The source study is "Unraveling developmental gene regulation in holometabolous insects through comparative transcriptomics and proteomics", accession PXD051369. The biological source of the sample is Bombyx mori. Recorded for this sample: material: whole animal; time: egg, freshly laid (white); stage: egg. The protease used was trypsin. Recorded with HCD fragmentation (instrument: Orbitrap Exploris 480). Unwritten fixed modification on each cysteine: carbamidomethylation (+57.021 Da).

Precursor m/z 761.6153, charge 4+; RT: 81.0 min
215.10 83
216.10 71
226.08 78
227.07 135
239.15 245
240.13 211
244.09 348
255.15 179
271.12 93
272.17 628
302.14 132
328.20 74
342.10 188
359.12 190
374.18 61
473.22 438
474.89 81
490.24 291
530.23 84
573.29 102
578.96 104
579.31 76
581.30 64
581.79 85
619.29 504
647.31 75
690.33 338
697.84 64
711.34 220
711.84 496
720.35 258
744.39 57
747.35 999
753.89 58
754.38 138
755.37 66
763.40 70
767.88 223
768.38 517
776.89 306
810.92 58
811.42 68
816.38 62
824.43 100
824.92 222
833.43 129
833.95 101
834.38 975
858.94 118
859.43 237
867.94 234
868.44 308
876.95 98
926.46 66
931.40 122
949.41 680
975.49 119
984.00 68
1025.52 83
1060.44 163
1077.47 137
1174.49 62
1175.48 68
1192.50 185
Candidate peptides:
  QKAEVYSHVHMELISVDQDSGAEW(+31.99)PR	90%
PTMs: dioxidation on W24
Error: +5.9 ppm
Matched intensity: 83%
Precursor neutral mass: 3042.432 Da
Fragment annotation: internal VD 215.10 | internal SGA 216.10 | b2-H2O 239.15 | b2-NH3 240.13 | internal DQ 244.09 | y2-NH3 255.15 | y2 272.17 | internal SVD 302.14 | b3 328.20 | internal DQD 359.12 | y6²⁺ 374.18 | y3-NH3 473.22 | y3 490.24 | y9-H2O²⁺ 530.23 | b10-H2O²⁺ 581.30 | b10-NH3²⁺ 581.79 | y4 619.29 | b11-NH3²⁺ 647.31 | y5 690.33 | b12-H2O²⁺ 711.34 | b12-NH3²⁺ 711.84 | b12²⁺ 720.35 | y6 747.35 | b13-H2O²⁺ 767.88 | b13-NH3²⁺ 768.38 | b13²⁺ 776.89 | b14-H2O²⁺ 824.43 | b14-NH3²⁺ 824.92 | b14²⁺ 833.43 | y7 834.38 | b15-H2O²⁺ 867.94 | b15-NH3²⁺ 868.44 | b15²⁺ 876.95 | y8-H2O 931.40 | y8 949.41 | b17²⁺ 984.00 | b9-NH3 1025.52 | y9-NH3 1060.44 | y9 1077.47 | y10-H2O 1174.49 | y10-NH3 1175.48 | y10 1192.50